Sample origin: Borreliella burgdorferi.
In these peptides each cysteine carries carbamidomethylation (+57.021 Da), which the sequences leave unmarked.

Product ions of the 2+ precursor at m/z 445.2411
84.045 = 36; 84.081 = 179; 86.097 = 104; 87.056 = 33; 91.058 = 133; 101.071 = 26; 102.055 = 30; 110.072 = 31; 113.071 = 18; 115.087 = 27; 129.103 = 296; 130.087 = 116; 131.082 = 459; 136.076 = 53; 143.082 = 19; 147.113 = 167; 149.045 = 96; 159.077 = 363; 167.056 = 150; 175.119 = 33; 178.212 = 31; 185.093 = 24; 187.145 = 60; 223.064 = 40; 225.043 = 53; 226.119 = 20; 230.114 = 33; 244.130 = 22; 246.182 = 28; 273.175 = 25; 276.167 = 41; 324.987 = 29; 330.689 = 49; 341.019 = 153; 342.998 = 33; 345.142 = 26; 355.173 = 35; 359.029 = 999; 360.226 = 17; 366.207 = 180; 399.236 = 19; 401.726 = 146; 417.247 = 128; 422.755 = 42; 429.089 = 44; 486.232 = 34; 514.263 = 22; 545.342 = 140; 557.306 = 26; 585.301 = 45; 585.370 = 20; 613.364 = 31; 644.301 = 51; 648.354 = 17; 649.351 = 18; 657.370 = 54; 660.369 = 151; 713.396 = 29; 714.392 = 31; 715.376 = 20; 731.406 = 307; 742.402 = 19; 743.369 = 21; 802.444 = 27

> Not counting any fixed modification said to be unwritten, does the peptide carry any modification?
Yes. What should be reported: deamidation on N6.

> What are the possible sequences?
* SAAIVN(deam)WK [98%]

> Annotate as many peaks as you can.
a2 131.082, b2 159.077, y6 731.406, y1-H2O 129.103, y6^2+ 366.207, immonium K-NH3 84.081, y1 147.113, y5 660.369, y7^2+ 401.726, y1-NH3 130.087, immonium L/I 86.097, y5^2+ 330.689, b3 230.114, y7 802.444, int(IVN(deam)W) 514.263, b7 743.369, a7 715.376

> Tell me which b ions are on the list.
b2, b3 and b7.